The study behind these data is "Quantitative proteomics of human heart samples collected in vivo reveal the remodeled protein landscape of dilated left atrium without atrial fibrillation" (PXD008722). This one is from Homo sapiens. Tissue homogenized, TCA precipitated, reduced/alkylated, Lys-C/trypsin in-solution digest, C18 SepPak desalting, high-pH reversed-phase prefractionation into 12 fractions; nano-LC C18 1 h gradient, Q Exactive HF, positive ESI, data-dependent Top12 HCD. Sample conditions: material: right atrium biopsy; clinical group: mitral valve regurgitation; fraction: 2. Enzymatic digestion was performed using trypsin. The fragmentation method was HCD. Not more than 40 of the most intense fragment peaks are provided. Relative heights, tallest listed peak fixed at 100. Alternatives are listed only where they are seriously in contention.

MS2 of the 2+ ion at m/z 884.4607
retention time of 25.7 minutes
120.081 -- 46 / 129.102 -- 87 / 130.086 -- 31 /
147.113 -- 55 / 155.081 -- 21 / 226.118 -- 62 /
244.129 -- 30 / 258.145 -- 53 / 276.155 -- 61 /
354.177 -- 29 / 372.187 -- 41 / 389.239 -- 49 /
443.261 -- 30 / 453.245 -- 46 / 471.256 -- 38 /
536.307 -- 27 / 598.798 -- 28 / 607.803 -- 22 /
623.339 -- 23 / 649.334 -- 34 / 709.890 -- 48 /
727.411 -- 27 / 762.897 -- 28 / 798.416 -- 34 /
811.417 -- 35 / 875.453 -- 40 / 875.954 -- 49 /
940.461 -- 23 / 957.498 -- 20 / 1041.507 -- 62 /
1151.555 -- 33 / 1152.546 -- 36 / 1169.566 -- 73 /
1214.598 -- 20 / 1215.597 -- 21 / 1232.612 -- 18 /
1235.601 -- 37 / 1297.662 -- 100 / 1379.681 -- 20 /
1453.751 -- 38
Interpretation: ATAAGVKQTESTSFLEK
Probability: 99%
Explained intensity: 93%
Backbone bonds with an ion: 14 of 16
Protein: Proteasome subunit alpha type-6 (PSMA6, P60900)
Protein's organism: Homo sapiens
Precursor neutral mass: 1766.907 Da
Explained peaks:
- immonium F, 120.081
- y1-H2O, 129.102
- y1-NH3, 130.086
- y1, 147.113
- b2-H2O, 155.081
- b3-H2O, 226.118
- b3, 244.129
- y2-H2O, 258.145
- y2, 276.155
- b5-H2O, 354.177
- b5, 372.187
- y3, 389.239
- a6, 443.261
- b6-H2O, 453.245
- b6, 471.256
- y4, 536.307
- b13-H2O^2, 607.803
- y5, 623.339
- y11^2, 649.334
- b8, 727.411
- y14^2, 762.897
- y15^2, 798.416
- y7, 811.417
- precursor-H2O^2, 875.453
- precursor-NH3^2, 875.954
- y8, 940.461
- b10, 957.498
- y9, 1041.507
- y10-H2O, 1151.555
- y10-NH3, 1152.546
- y10, 1169.566
- b13-H2O, 1214.598
- b13-H2O iso1, 1215.597
- b13, 1232.612
- y11, 1297.662
- b14, 1379.681
- y13, 1453.751